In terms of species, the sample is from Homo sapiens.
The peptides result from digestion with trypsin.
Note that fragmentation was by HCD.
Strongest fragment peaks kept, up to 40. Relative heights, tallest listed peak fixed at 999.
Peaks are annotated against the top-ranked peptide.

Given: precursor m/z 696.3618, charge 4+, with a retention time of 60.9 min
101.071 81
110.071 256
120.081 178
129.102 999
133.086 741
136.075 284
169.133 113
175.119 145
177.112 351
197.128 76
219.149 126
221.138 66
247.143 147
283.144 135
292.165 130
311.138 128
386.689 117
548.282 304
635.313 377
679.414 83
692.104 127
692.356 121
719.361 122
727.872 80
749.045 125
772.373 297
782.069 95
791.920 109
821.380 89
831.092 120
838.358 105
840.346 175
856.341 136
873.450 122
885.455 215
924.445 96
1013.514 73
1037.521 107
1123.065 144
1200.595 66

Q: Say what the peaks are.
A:
m/z 101.071: imm(Q)
m/z 110.071: imm(H)
m/z 120.081: imm(F)
m/z 136.075: imm(Y)
m/z 175.119: y1+
m/z 219.149: int(FV-CO)
m/z 247.143: int(FV)
m/z 283.144: int(YF-CO)
m/z 292.165: b2+
m/z 311.138: int(YF)
m/z 386.689: y6++
m/z 548.282: y4+
m/z 635.313: y5+
m/z 692.104: precursor-NH3++++
m/z 692.356: precursor-NH3++++ isotope
m/z 719.361: y12-NH3++
m/z 727.872: y12++
m/z 749.045: y19+++
m/z 772.373: y6+
m/z 782.069: y20+++
m/z 791.920: y13++
m/z 831.092: y21+++
m/z 873.450: y14++
m/z 885.455: y7+
m/z 924.445: b8+
m/z 1013.514: y8+
m/z 1037.521: b9+
m/z 1123.065: y19++
m/z 1200.595: b10+

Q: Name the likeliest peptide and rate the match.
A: KYFVGEEALYKQEALQLHSPFER, probability 99%